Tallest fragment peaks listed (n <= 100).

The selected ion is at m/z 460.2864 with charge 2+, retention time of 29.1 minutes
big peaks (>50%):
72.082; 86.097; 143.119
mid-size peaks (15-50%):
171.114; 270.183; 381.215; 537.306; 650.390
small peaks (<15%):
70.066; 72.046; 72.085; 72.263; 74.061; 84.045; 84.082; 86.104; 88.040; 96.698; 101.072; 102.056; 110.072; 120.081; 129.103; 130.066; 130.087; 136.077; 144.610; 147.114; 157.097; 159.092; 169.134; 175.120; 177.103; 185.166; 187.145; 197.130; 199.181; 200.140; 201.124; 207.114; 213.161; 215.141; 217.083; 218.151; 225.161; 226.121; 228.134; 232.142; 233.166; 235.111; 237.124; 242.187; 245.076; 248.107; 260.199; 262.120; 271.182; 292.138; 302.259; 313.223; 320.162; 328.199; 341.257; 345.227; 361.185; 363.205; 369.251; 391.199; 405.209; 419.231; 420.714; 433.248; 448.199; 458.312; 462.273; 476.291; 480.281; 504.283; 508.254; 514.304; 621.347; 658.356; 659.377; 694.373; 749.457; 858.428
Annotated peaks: y1 +K = 147.114, y2 +A = 218.151, y3 +Y = 381.215, y4 +V = 480.281, y5 +G = 537.306, y6 +L = 650.390, y7 +V = 749.457, b2 +GL = 171.114, b3 +V = 270.183, y1-H2O = 129.103, y1-NH3 = 130.087, y2-H2O = 200.140, y2-NH3 = 201.124, y3-H2O = 363.205, y4-H2O = 462.273, a2 = 143.119, a3 = 242.187, internal GV = 157.097, internal LV-CO = 185.166, internal YA-CO = 207.114, internal LV = 213.161, internal YA = 235.111, internal GVY = 320.162, internal VLGV = 369.251, internal GVYA = 391.199, internal LGVY = 433.248, immonium V = 72.082, immonium K-NH3 = 84.082, immonium L/I = 86.097, immonium Y = 136.077
Suggested sequence: GLVLGVYAK 0.99
Calculated monoisotopic mass: 918.5539 Da
Error: +4.8 ppm
Bond coverage: 7 of 8
From protein: Cytosol aminopeptidase (LAP3, A0A3Q2HRL1)
Neutral mass: 918.558 Da

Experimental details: Organism of origin: Equus caballus. Sample conditions: material: airway mucus from bronchoalveolar lavage fluid; extract: Alcian Blue precipitated mucus pellet, FASP tryptic digest. Peptides were generated by digestion with trypsin. MS/MS on Q Exactive HF, fragmentation by HCD.